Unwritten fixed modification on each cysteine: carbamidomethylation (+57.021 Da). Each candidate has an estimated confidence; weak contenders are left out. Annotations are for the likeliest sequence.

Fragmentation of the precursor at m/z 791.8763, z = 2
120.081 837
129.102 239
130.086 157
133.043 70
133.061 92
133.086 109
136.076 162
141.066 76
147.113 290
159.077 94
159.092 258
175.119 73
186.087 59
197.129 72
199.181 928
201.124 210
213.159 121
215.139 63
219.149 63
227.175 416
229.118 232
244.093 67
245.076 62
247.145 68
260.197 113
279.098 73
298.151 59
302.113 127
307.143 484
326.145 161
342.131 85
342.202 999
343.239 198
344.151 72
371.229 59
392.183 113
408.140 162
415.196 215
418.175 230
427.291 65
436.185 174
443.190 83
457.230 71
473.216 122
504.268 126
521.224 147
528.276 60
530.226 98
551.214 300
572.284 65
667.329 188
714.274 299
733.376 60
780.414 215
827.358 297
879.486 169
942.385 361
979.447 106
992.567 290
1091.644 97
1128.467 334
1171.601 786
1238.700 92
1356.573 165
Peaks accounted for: 147.113 (y1 +K) | 307.143 (y2 +C) | 436.185 (y3 +E) | 551.214 (y4 +D) | 714.274 (y5 +Y) | 827.358 (y6 +L) | 942.385 (y7 +D) | 1128.467 (y8 +W) | 1356.573 (y10 +DL) | 227.175 (b2 +LL) | 342.202 (b3 +D) | 129.102 (y1-H2O) | 130.086 (y1-NH3) | 418.175 (y3-H2O) | 199.181 (a2) | 201.124 (int LD-CO) | 229.118 (int LD) | 245.076 (int DE) | 279.098 (int YD) | 302.113 (int WD) | 392.183 (int DLY) | 408.140 (int YDE) | 415.196 (int DLW) | 521.224 (int LYDE) | 530.226 (int DLWD) | 133.043 (imm(C(cam))) | 136.076 (imm(Y)) | 159.092 (imm(W))
Candidate sequences:
1. LLDLWDLYDECK	99%
Modifications: only the fixed ones
Elemental formula: C72H107N15O23S
Theoretical neutral mass: 1581.7385 Da
Explained intensity: 60%
Backbone bonds with an ion: 10 of 11
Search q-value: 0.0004
Neutral mass: 1581.738 Da
Order not fixed by the main ion series: none

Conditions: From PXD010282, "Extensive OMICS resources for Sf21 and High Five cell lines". The study's record names Spodoptera frugiperda and Trichoplusia ni. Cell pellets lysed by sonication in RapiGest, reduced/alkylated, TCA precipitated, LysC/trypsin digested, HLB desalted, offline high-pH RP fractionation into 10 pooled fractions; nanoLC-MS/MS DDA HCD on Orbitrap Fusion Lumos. Conditions of this sample: strain: Sf21; material: cells; extract: tryptic peptides, high pH reversed-phase prefractionated; method: MaxQuant Andromeda peak list, HCD FTMS. Proteins were cut into peptides with trypsin. Fragments with a clear isotope pattern were recalculated as singly charged ions.